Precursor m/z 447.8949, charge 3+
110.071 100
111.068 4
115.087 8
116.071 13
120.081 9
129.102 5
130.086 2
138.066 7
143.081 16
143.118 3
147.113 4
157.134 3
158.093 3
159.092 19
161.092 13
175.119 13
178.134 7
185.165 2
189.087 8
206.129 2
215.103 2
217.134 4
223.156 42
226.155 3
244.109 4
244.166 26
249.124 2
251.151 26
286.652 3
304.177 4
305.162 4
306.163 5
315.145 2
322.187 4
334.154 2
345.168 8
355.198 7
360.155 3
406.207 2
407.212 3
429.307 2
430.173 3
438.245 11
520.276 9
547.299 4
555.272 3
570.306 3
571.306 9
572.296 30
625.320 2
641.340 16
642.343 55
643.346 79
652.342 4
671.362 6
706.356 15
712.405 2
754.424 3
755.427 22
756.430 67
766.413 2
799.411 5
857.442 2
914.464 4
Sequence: AAVDAGWVPHYR (prob. 99%)
Mods: none; Chemical formula: C62H88N18O16; Error: +0.2 ppm; Explained intensity: 28%; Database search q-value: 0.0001; Protein: 4Fe-4S dicluster domain-containing protein (GQ588_09500, A0A857DHM4); Location: 312-323; Protein's organism: Dehalobacter restrictus; Order taken from the database: V3-A5, P9-Y11
Interpreted peaks: 175.12 y1; 572.30 y4; 286.65 y4(2+); 671.36 y5; 857.44 y6; 914.46 y7; 143.08 b2; 158.09 y1-NH3; 555.27 y4-NH3; 115.09 a2; 315.15 internal AGW; 430.17 internal DAGW; 110.07 H immonium; 159.09 W immonium

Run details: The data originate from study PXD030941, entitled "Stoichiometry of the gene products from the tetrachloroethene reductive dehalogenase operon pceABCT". Organism: Dehalobacter restrictus. Digestion of the proteins employed trypsin. Instrument and fragmentation method: Orbitrap Exploris 480, HCD.